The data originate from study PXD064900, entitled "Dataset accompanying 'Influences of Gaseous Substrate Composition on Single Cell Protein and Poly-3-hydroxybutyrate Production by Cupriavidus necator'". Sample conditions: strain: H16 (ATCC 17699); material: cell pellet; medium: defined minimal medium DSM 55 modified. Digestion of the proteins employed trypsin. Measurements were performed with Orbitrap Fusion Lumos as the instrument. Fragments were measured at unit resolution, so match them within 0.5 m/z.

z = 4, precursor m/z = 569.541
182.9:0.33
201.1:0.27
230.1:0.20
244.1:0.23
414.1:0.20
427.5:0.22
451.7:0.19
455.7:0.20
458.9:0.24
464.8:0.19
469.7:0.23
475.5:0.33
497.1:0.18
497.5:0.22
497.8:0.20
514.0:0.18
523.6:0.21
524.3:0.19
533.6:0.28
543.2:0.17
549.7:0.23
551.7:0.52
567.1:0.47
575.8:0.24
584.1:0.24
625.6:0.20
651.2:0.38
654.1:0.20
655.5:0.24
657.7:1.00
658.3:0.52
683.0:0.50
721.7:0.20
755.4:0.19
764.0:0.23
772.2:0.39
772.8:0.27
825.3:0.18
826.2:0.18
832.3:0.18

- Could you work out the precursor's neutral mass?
  The expression (m/z − 1.00728) × 4 evaluates to 2274.135 Da.

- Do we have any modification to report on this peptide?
  Yes, the peptide carries oxidation on M6 and oxidation on M9.

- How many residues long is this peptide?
  Residues: 19.

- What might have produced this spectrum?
  EVDKIM(ox)TQM(ox)QEGVEKPRPK - 0.99

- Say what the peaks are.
  244.1,y2
427.5,y7^2
455.7,y8^2
497.5,y4
625.6,y5
657.7,y11^2
683.0,b11^2 or y17^3
772.2,y13^2
826.2,b14^2

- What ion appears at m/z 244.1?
  The peak at m/z 244.1 is the ion y2, which here means the last 2 residues (PK), charge 1+.

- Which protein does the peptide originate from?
  Transcription termination/antitermination protein NusG (nusG, Q0K601), residues 119 to 137.

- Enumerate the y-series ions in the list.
  y2, y4, y5, y7, y8, y11 and y13.

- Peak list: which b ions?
  b14.